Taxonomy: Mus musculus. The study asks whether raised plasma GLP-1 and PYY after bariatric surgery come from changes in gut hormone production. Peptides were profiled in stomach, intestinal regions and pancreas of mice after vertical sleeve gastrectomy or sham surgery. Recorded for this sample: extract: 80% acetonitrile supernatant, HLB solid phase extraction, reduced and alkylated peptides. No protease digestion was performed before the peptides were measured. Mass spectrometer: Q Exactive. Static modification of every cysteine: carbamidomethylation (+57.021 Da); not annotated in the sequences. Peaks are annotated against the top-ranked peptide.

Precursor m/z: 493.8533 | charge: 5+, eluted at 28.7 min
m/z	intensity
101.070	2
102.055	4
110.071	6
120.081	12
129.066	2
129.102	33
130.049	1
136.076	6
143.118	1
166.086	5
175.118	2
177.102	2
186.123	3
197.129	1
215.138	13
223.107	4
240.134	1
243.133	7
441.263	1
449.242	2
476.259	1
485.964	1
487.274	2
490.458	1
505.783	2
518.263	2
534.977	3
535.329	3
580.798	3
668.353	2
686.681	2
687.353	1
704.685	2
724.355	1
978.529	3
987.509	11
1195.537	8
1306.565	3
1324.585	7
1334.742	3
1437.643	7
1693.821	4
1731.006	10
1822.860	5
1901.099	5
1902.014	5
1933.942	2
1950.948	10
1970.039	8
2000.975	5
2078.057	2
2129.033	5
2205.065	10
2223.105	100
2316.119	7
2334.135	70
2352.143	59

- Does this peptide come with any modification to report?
  No reportable modification.

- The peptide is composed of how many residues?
  Number of residues: 23.

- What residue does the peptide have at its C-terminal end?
  F (phenylalanine).

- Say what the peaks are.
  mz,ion
2223.105,y21
2334.135,y22-18
2352.143,y22
215.138,a2
120.081,Imm-F
2205.065,y21-18
1950.948,y18
1195.537,y11
243.133,b2
1324.585,y12
2000.975,b19
1822.860,y17
166.086,y1
1693.821,y16
223.107,y2
102.055,Imm-E
186.123,internal GK
1306.565,y12-18
518.263,y10^2
1933.942,y18-17
129.066,internal GA
505.783,b10-18^2
101.070,internal GA-28

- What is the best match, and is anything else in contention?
  IESGKKEGAKLECGGGRWGNKGF (confidence 0.99)

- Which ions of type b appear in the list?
  b2 and b19.